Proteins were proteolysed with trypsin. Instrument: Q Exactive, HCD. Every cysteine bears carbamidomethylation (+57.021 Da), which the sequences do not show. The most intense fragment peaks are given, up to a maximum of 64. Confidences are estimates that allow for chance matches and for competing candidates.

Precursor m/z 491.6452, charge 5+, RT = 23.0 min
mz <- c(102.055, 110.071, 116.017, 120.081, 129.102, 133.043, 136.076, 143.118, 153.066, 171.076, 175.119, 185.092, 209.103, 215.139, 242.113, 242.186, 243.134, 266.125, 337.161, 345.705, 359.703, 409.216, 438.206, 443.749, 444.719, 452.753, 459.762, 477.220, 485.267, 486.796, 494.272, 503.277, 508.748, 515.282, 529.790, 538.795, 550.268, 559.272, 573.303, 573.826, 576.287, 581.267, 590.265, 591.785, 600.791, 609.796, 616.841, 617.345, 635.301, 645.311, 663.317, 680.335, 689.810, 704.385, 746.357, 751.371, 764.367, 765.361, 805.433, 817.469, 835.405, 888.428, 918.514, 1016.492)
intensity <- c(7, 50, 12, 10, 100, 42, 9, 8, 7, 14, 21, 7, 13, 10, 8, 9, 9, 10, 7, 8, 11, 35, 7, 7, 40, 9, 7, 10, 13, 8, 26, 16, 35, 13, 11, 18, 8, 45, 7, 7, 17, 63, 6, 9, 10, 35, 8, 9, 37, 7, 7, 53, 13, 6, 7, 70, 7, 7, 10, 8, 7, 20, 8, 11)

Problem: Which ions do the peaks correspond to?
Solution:
175.119	y1
409.216	y3
581.267	y5
680.335	y6
751.371	y7
888.428	y8
444.719	y8^2
1016.492	y10
508.748	y10^2
559.272	y11^2
609.796	y12^2
689.810	y13^2
242.186	b2
359.703	b7^2
817.469	b8
452.753	b9^2
503.277	b10^2
538.795	b11^2
550.268	y11-H2O^2
600.791	y12-H2O^2
443.749	b9-H2O^2
494.272	b10-H2O^2
529.790	b11-H2O^2
209.103	HA internal
266.125	GAH internal
337.161	GAHA internal
110.071	imm(H)
120.081	imm(F)
133.043	imm(C(cam))

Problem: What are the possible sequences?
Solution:
1. LKGPNHAVSTACTTGAHAVGDSFR	0.99

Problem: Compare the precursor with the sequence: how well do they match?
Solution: The theoretical value, m/z 491.6447, yields a relative error of +1.1 ppm.

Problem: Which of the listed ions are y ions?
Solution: y1, y3, y5, y6, y7, y8, y10, y11, y12 and y13.

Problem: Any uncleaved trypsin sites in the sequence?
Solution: 1, namely after K2.

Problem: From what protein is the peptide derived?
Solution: 3-oxoacyl-[acyl-carrier-protein] synthase, mitochondrial (OXSM, Q9NWU1), residues 198 to 221.